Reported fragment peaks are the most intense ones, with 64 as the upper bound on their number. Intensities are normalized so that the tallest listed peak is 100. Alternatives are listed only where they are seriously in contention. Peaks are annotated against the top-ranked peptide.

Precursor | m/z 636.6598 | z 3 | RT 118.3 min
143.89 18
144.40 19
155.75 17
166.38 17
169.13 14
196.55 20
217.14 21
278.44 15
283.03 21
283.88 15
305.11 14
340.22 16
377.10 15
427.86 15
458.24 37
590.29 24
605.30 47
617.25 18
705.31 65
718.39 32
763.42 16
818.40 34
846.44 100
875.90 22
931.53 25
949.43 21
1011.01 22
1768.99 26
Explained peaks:
590.29 → y5
705.31 → y6
818.40 → y7
949.43 → y8
458.24 → b4
605.30 → b5
718.39 → b6
846.44 → b7
Likeliest peptide: SRVDFLQLMIDSQNNK [very strong, 99%]
PTMs: none | Formula: C81H134N24O27S | Calculated mass: 1906.9571 Da | Precursor error: +0.2 ppm | Bond coverage: 8 of 15 | Organism: Sparus aurata | Precursor neutral mass: 1906.958 Da | Order not fixed by the main ion series: S1-D4, S12-K16

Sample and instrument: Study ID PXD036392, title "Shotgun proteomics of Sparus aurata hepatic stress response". Organism: Sparus aurata. enzyme=trypsin. Mass spectrometer: Q Exactive.